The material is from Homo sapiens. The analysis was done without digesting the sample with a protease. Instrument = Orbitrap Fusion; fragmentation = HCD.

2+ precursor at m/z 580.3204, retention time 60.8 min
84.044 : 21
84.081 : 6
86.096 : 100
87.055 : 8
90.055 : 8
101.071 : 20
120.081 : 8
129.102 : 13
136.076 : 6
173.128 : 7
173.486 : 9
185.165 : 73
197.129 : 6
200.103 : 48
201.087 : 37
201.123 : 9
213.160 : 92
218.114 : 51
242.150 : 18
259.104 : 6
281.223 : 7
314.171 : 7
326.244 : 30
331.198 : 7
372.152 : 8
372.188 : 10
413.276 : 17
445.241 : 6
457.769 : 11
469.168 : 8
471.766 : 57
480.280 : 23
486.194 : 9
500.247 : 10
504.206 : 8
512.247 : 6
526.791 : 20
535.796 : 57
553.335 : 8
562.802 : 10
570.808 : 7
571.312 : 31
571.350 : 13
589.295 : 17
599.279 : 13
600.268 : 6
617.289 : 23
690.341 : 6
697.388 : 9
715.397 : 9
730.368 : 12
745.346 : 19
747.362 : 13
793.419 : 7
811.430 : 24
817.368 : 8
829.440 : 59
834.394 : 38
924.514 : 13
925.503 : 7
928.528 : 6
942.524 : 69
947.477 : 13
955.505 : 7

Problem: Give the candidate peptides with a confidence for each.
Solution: VLISGTGSNLQA - 99%

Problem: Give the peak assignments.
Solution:
84.044,imm Q-NH3
86.096,imm L/I
87.055,imm N
90.055,y1
101.071,imm Q
173.128,int(IS-CO)
185.165,a2
200.103,y2-H2O
201.087,y2-NH3
201.123,int(IS)
213.160,b2
218.114,y2
242.150,int(LQ)
259.104,int(GSN)
314.171,y3-NH3
326.244,b3
331.198,y3
372.188,int(GSNL)
413.276,b4
445.241,y4
553.335,b6-H2O
571.312,p-H2O^2+
571.350,b6
589.295,y6
690.341,y7
697.388,b8-H2O
715.397,b8
747.362,y8
811.430,b9-H2O
817.368,y9-NH3
829.440,b9
834.394,y9
924.514,b10-H2O
925.503,b10-NH3
942.524,b10
947.477,y10

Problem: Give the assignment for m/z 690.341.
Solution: What appears at m/z 690.341 is y7, namely the last 7 residues (TGSNLQA), charge 1+.

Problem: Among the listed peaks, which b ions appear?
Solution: b2, b3, b4, b6, b8, b9 and b10.

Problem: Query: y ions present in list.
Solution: y1, y2, y3, y4, y6, y7, y8, y9 and y10.